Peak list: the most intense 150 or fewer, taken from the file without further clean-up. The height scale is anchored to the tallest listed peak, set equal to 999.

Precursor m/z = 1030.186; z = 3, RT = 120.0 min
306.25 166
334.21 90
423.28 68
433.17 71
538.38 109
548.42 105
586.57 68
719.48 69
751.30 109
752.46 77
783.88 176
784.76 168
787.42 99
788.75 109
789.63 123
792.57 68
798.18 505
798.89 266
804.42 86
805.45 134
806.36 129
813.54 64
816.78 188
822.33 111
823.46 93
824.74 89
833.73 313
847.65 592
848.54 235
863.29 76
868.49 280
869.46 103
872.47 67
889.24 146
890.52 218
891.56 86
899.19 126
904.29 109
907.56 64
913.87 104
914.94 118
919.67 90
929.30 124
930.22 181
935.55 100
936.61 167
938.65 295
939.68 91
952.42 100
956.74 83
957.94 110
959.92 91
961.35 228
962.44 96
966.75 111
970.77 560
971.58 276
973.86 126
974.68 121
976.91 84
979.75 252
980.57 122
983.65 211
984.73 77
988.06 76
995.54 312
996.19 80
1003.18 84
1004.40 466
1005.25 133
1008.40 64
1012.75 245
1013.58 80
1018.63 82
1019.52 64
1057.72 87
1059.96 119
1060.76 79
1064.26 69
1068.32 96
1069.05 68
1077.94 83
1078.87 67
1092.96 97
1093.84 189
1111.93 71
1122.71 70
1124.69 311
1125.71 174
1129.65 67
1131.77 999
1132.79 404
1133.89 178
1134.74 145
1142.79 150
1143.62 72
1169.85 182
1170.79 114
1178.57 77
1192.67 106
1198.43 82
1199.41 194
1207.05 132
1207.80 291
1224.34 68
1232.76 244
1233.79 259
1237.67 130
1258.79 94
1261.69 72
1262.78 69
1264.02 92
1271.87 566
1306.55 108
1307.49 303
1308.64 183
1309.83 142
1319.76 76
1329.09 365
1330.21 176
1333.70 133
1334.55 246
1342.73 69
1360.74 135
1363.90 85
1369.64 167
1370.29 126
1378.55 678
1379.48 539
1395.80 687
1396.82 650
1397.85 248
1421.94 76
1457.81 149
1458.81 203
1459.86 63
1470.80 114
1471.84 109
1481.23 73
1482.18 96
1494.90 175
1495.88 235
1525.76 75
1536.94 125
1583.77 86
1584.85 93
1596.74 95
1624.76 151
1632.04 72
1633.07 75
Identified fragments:
306.25	a2
334.21	b2
423.28	y3
433.17	b3
538.38	y4
548.42	b4
751.30	y6
787.42	b6-H2O
798.18	b13++
804.42	y7-H2O
816.78	y14++
822.33	y7
847.65	b14++
935.55	y8
979.75	b16++
1092.96	y19++
1122.71	b9
1131.77	y10
1132.79	y10 iso1
1142.79	y20++
1169.85	b20++
1207.05	y21++
1232.76	y11
1319.76	y23-H2O++
1329.09	y23++
1333.70	b23++
1342.73	b11
1378.55	y24++
1395.80	y12
1396.82	y12 iso1
1457.81	b12
1494.90	y13
1632.04	y14
1633.07	y14 iso1
Proposed peptide: (+57.02)-YIVDKEVSMGYDHVYTPVLANVDLYK
ID confidence: moderate

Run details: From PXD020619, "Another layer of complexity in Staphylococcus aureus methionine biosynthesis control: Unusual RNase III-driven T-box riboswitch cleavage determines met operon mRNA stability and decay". The sample material stems from Staphylococcus aureus subsp. aureus str. Newman. The sample: strain: Newman; material: cells; medium: chemically defined medium without methionine; treatment: methionine addition after methionine deprivation; dose: 10 mM methionine; time: 240 min after methionine addition; method: Orbitrap Elite, label-free. Enzymatic digestion was performed using trypsin. Fragmentation by CID. Fragment tolerance: 0.5 m/z.